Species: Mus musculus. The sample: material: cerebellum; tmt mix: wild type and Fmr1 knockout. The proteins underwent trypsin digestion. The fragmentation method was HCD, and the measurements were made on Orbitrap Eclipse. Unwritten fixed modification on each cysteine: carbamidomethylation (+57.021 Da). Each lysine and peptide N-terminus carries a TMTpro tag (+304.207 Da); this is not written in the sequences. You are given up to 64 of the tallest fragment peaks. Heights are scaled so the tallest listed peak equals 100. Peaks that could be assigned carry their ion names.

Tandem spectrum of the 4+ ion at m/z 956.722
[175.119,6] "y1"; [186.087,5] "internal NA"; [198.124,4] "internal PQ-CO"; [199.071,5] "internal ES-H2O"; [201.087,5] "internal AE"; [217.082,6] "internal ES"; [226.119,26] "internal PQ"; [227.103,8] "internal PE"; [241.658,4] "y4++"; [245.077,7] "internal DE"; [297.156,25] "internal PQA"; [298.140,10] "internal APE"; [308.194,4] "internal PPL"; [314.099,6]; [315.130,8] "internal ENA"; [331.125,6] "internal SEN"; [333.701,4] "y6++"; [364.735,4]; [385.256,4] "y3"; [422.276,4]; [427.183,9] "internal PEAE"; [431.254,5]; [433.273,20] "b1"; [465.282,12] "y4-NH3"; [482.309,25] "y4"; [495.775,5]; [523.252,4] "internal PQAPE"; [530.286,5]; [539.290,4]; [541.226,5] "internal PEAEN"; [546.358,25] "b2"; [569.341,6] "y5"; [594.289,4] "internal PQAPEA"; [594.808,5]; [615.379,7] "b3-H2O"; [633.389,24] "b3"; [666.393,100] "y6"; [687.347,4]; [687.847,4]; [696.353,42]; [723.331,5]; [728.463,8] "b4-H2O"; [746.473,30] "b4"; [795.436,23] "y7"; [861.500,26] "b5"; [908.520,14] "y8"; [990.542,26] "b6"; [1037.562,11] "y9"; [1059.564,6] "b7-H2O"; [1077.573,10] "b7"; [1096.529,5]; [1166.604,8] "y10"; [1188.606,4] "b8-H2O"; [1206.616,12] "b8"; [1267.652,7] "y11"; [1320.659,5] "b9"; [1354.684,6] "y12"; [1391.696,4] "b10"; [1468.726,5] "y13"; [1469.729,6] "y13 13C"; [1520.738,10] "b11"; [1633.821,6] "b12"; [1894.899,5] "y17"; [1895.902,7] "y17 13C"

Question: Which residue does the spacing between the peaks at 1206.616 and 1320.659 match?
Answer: The gap equals 114.043 and corresponds to asparagine (N), which has a residue mass of 114.043.

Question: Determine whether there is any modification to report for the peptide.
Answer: No reportable modification.

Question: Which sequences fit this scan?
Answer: QISIDESENAELPQAPEAENSTEELEPSPPLR, 99%

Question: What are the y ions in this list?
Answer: y1, y3, y4, y5, y6, y7, y8, y9, y10, y11, y12, y13 and y17.